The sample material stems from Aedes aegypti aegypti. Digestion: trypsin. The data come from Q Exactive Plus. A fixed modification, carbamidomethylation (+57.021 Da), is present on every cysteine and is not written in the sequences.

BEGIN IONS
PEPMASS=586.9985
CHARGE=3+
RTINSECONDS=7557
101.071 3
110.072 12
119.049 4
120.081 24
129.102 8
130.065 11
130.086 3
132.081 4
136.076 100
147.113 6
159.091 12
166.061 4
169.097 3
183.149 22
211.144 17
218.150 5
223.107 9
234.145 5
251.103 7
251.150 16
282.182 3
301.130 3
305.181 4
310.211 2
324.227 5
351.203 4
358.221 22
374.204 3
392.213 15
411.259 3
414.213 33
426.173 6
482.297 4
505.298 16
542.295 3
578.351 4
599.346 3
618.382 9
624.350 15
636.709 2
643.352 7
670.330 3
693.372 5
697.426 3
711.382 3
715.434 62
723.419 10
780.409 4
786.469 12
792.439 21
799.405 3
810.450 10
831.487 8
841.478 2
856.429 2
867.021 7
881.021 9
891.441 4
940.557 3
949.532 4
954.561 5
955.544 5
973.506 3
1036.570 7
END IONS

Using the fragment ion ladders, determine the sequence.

The neutral mass of the precursor (m/z 586.9985, 3+) is 1757.974 Da.

In the y series, reading runs from the C-terminus and begins at water plus a proton (19.018):
y1 147.113: +128.095 = K
y2 234.145: +87.032 = S
y3 305.181: +71.036 = A
y4 392.213: +87.032 = S
y5 505.298: +113.085 = L/I
y6 618.382: +113.084 = L/I
y7 715.434: +97.052 = P
y8 786.469: +71.035 = A
y9 949.532: +163.063 = Y
y10 1036.570: +87.038 = S
Step from the last y ion to MH+: 722.41 = a gap that this step does not resolve

Stepping through the b ions from the N-terminus, beginning from a proton (1.007):
b2 251.150: +250.143 = perhaps H + L/I (order unknown)
b3 414.213: +163.063 = Y
b5 624.350: +210.137 = perhaps L/I + P (order unknown)
b6 723.419: +99.069 = V
b7 810.450: +87.031 = S
b8 973.506: +163.056 = Y

Sequence with mass gaps: [gap 250.143]Y[gap 210.137]VSYAPLLSASK. I and L are not distinguished.

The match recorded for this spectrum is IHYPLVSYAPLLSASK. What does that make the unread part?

IH weighs 250.143, for the gap of 250.143.
PL weighs 210.137, for the gap of 210.137.
Calculated mass 1757.972 Da; observed 1757.974 Da.

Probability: 0.99
What each peak is: 136.076 (Y immonium), 715.434 (y7), 414.213 (b3), 183.149 (int(PL-CO)), 358.221 (y7++), 792.439 (b7-H2O), 211.144 (int(PL)), 505.298 (y5), 251.150 (b2), 392.213 (y4), 624.350 (b5), 786.469 (y8), 110.072 (H immonium), 810.450 (b7), 723.419 (b6), 618.382 (y6), 223.107 (int(SY-CO)), 129.102 (y1-H2O), 1036.570 (y10), 251.103 (int(SY)), 147.113 (y1), 234.145 (y2), 324.227 (int(PLL)), 305.181 (y3), 949.532 (y9), 482.297 (int(PLLSA)), 169.097 (int(AP)), 130.086 (y1-NH3), 301.130 (int(HY)), 697.426 (y7-H2O), 411.259 (int(PLLS)), 374.204 (y4-H2O), 282.182 (int(APL)), 973.506 (b8), 310.211 (int(PLV))